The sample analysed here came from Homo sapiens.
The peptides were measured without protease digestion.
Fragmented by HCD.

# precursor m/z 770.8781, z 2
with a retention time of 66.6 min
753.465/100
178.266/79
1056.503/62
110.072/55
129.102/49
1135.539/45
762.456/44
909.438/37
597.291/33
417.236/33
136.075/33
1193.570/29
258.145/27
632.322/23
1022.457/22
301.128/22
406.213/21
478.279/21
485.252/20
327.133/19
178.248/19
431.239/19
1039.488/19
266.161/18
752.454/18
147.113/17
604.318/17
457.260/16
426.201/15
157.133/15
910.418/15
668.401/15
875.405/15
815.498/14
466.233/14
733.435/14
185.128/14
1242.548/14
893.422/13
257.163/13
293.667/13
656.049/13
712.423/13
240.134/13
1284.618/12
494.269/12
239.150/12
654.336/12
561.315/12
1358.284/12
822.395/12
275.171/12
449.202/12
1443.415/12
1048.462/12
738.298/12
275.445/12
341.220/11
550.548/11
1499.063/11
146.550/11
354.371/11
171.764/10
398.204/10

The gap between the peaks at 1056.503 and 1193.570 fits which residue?
With a residue mass of 137.059, histidine (H) matches the gap of 137.067.

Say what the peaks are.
[(147.113, "y(1) +K"), (275.171, "y(2) +Q"), (406.213, "y(3) +M"), (822.395, "y(7)"), (909.438, "y(8) +S"), (1056.503, "y(9) +F"), (1193.570, "y(10) +H"), (597.291, "y(10)^2"), (185.128, "b(2) +AL"), (485.252, "b(4) +YH"), (632.322, "b(5) +F"), (893.422, "b(8) +SSS"), (1022.457, "b(9) +E"), (1135.539, "b(10) +L"), (129.102, "y(1)-H2O"), (257.163, "y(2)-H2O"), (258.145, "y(2)-NH3"), (1039.488, "y(9)-NH3"), (875.405, "b(8)-H2O"), (157.133, "a(2)"), (457.260, "a(4)"), (110.072, "imm(H)"), (136.075, "imm(Y)")]

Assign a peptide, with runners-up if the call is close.
ALYHFSSSELMQK [99%]

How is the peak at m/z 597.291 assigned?
You are looking at y(10)^2 at m/z 597.291, which corresponds to the last 10 residues (HFSSSELMQK), charge 2+.

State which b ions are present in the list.
b2, b4, b5, b8, b9 and b10.

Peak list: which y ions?
y1, y2, y3, y7, y8, y9 and y10.

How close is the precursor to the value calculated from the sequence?
The calculated m/z equals 770.8769; accordingly, the error equals +1.6 ppm.